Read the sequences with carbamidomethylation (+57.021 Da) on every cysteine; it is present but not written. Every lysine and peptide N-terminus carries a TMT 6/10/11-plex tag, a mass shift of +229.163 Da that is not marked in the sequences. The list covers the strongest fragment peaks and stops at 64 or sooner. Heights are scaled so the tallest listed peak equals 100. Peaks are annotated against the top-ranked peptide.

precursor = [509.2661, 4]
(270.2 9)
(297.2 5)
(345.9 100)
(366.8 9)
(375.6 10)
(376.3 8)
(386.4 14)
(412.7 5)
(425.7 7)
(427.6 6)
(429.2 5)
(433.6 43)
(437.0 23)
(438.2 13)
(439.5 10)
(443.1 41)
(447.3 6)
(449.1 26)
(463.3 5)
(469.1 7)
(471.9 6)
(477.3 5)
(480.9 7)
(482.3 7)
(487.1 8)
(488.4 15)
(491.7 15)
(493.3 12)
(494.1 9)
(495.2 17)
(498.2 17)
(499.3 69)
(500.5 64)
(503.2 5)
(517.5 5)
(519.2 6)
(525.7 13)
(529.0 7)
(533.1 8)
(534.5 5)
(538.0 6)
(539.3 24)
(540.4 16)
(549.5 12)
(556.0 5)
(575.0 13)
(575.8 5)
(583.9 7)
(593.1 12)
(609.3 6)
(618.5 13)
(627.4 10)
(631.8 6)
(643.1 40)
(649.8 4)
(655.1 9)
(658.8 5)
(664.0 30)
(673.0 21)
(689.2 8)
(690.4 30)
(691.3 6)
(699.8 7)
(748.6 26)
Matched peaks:
376.3: y1
690.4: y4
345.9: y4^2
643.1: y9^2
699.8: y10^2
748.6: y11^2
499.3: y11^3
539.3: b3
270.2: b3^2
375.6: b5^2
549.5: b8^2
673.0: b10^2
664.0: b10-H2O^2
691.3: y4+i
Suggested sequence: AHTPNPLHSCPCGK, probability 99%
Modified residues: only the fixed ones
Chemical formula: C81[13C]8H142N24[15N]2O24S2
Calculated mass: 2033.0341 Da
Error: +0.6 ppm
Matched intensity: 40%
Bond coverage: 6 of 13
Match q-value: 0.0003

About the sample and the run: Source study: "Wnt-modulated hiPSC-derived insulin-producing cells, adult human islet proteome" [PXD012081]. Source organism: Homo sapiens. Conditions of this sample: run type: fraction series; material: hiPSC-derived pancreatic endocrine cells and adult pancreatic islets (mixed in TMT pool); extract: basic pH reversed-phase peptide fraction. Proteins were digested with trypsin. These are CID spectra acquired on Orbitrap Fusion. Low-resolution MS/MS; allow 0.5 m/z on fragment masses.